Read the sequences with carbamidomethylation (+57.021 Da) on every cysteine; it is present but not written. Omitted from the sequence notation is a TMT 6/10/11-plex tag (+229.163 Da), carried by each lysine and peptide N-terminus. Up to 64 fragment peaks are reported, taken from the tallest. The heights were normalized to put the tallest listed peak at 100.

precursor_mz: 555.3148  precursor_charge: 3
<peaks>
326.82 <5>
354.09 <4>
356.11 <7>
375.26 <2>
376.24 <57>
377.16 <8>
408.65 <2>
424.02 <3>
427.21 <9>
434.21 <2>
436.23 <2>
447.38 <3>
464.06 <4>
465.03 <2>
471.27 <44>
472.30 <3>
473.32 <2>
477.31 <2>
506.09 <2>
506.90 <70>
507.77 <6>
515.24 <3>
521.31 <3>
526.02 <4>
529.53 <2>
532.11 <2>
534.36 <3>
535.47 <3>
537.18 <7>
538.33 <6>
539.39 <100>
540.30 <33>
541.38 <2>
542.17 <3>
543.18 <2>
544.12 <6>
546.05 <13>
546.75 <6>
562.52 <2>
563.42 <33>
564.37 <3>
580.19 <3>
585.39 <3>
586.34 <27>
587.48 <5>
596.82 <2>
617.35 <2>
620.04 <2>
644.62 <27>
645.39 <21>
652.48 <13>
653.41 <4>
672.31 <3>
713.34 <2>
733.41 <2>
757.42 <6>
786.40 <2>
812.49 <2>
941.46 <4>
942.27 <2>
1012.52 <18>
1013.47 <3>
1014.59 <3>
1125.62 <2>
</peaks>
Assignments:
376.24 → y1 +K
539.39 → y2 +Y
652.48 → y3 +L
427.21 → y5++ +EA
586.34 → b3 +NEI
812.49 → b5 +PE
941.46 → b6 +E
471.27 → b6++
1012.52 → b7 +A
506.90 → b7++
1125.62 → b8 +L
563.42 → b8++
644.62 → b9++ +Y
521.31 → y2-H2O
377.16 → y1 iso1
540.30 → y2 iso1
587.48 → b3 iso1
653.41 → y3 iso1
942.27 → b6 iso1
1013.47 → b7 iso1
Putative peptide: NEIPEEALYK (prob. 99%)
Elemental formula: C70[13C]8H124N14[15N]2O23; Calculated mass: 1662.9234 Da; Share of listed intensity explained: 73%; Bond coverage: 6 of 9; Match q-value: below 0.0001; Source protein: Plasma membrane calcium-transporting ATPase 1 (ATP2B1, P20020); Measured neutral mass: 1662.923 Da

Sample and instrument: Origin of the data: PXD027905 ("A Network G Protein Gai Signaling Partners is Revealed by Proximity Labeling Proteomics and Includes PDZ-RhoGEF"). Material from Homo sapiens was analysed. The digestion used trypsin. Fragment spectra were generated by CID and measured on Orbitrap Fusion. Fragments were measured at unit resolution, so match them within 0.5 m/z.